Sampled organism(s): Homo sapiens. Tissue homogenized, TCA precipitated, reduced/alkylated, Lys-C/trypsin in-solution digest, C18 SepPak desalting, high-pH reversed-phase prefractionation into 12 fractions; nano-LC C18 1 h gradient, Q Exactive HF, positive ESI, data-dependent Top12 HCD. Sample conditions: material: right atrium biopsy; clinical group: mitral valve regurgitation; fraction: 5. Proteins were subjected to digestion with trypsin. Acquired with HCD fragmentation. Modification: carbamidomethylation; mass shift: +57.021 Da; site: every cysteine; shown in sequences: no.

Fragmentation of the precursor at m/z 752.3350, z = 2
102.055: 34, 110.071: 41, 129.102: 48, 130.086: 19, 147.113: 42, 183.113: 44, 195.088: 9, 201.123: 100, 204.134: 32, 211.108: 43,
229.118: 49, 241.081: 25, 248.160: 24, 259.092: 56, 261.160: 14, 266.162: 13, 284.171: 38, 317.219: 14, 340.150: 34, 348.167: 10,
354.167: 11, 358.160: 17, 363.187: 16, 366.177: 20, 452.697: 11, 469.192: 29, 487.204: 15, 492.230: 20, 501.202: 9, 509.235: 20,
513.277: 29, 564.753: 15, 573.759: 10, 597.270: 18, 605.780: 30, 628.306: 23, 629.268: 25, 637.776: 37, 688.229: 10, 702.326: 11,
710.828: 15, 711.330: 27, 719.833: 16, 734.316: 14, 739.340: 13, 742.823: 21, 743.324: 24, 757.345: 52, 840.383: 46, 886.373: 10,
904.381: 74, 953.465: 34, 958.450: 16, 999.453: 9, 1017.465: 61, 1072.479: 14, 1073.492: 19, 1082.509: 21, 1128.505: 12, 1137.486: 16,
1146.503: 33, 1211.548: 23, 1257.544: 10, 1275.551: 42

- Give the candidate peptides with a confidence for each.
  EVEELM(ox)EDTQHK [secure]

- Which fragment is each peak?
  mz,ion
147.113,y1 +K
284.171,y2 +H
513.277,y4 +TQ
628.306,y5 +D
757.345,y6 +E
904.381,y7 +M(ox)
452.697,y7^2+
1017.465,y8 +L
509.235,y8^2+
1146.503,y9 +E
573.759,y9^2+
1275.551,y10 +E
229.118,b2 +EV
358.160,b3 +E
487.204,b4 +E
129.102,y1-H2O
130.086,y1-NH3
266.162,y2-H2O
739.340,y6-H2O
840.383,y7-CH4SO
886.373,y7-H2O
953.465,y8-CH4SO
999.453,y8-H2O
1082.509,y9-CH4SO
1128.505,y9-H2O
564.753,y9-H2O^2+
1211.548,y10-CH4SO
1257.544,y10-H2O
629.268,y10-H2O^2+
211.108,b2-H2O
340.150,b3-H2O
469.192,b4-H2O
102.055,a1
201.123,a2
743.324,p-H2O^2+
241.081,EE-H2O internal
259.092,EE internal
110.071,imm H

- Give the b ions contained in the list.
  b2, b3 and b4.

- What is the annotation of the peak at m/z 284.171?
  At m/z 284.171: y2, corresponding to the last 2 residues (HK), charge 1+.

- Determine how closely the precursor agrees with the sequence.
  theoretical_mz=752.3352; error=-0.3 ppm.